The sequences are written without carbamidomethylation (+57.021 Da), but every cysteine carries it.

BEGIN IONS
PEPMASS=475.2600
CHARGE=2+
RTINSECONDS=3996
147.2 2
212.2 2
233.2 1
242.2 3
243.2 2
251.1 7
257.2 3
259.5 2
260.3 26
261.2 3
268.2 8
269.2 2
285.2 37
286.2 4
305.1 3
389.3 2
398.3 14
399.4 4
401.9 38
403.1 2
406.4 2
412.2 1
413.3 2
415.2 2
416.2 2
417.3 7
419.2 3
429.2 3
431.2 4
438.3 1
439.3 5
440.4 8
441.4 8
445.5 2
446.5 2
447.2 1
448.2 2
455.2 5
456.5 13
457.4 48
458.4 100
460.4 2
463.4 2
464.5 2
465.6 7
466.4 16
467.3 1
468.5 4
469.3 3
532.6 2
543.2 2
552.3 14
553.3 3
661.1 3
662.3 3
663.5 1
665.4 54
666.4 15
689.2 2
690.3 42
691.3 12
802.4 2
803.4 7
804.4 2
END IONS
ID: FHIYEIK
Certainty: confident, 99%
Chemical formula: C47H68N10O11 | Calculated mass: 948.5069 Da | Error: -1.5 ppm | Backbone bonds with an ion: 6 of 6 | Protein match: Enolase (eno, O51312) | Protein positions: 3-9 | Cleavage: one end was not made by the enzyme | Order not fixed by the main ion series: none
Interpreted peaks: 260.3 is y2 +IK; 389.3 is y3 +E; 552.3 is y4 +Y; 665.4 is y5 +I; 401.9 is y6++ +H; 285.2 is b2 +FH; 398.3 is b3 +I; 690.3 is b5 +YE; 803.4 is b6 +I; 242.2 is y2-H2O; 543.2 is b4-H2O; 257.2 is a2; 466.4 is precursor-H2O++; 399.4 is b3 M+1; 553.3 is y4 M+1; 666.4 is y5 M+1; 691.3 is b5 M+1; 804.4 is b6 M+1

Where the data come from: Sample origin: Borreliella burgdorferi. Gradient profiling of Borrelia burgdorferi lysate on a glycerol gradient to find RNA-binding proteins that co-sediment with small RNAs and nascent mRNAs. Proteins in each gradient fraction of one lysate were identified by label-free LC-MS/MS; candidate proteins were then tested for RNA chaperone activity in vitro. Sample details: run type: fraction series; strain: B31-5A4; material: cell lysate; medium: BSK-II medium; extract: glycerol gradient 10-40% fraction; fraction: fraction 5. Digestion of the proteins employed trypsin. Run on LTQ Orbitrap Velos, fragmented with CID. Fragment masses are of low resolution, good to about 0.5 m/z.